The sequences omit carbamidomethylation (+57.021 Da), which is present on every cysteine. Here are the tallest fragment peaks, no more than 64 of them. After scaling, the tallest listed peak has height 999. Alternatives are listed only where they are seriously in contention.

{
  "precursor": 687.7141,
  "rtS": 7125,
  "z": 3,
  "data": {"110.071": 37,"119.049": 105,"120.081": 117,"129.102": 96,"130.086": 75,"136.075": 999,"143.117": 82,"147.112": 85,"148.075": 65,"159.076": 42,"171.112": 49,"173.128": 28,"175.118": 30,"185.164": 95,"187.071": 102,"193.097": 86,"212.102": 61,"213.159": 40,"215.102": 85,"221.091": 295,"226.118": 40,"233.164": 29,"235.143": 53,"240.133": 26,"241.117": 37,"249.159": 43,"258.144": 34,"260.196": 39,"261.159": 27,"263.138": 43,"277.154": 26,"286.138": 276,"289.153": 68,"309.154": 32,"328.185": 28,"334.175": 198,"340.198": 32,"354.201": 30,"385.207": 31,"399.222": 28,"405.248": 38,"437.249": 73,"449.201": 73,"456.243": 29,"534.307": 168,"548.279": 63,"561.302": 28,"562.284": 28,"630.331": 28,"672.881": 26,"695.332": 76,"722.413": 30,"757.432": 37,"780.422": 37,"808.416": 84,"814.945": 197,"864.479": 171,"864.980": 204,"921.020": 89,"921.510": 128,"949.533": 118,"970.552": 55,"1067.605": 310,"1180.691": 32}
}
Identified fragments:
y1 +K 147.112
y2 +L 260.196
y7^2 437.249
y8 +P 970.552
y9 +P 1067.605
y9^2 534.307
y10 +L 1180.691
y13^2 +AVY 757.432
y14^2 +D 814.945
y15^2 +V 864.479
y16^2 +L 921.020
y17^2 +G 949.533
b2 +YG 221.091
b3 +L 334.175
y1-H2O 129.102
y1-NH3 130.086
a2 193.097
GL-CO internal 143.117
DA-CO internal 159.076
GL internal 171.112
LV-CO internal 185.164
DA internal 187.071
PN internal 212.102
LV internal 213.159
VD internal 215.102
VY-CO internal 235.143
KE-H2O internal 240.133
YL-CO internal 249.159
KE internal 258.144
VY internal 263.138
YL internal 277.154
VDA internal 286.138
PPN internal 309.154
LVD internal 328.185
PNK internal 340.198
GLVD internal 385.207
LVDA internal 399.222
DAVY internal 449.201
PPNKEE internal 695.332
Y immonium 136.075
y15^2 M+1 864.980
Possible identities:
  YGLVDAVYLPPNKEEILK (very strong, 99%)
Share of listed intensity explained: 81% | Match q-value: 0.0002

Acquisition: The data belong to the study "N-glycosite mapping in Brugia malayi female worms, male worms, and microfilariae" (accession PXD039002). Material from Brugia malayi was analysed. Sample conditions: material: microfilariae; time: microfilariae; treatment: PNGase F deglycosylation in 18O water; extract: total tryptic peptides (no enrichment). Protease used: trypsin. The measurements used Q Exactive as the mass spectrometer and HCD for fragmentation.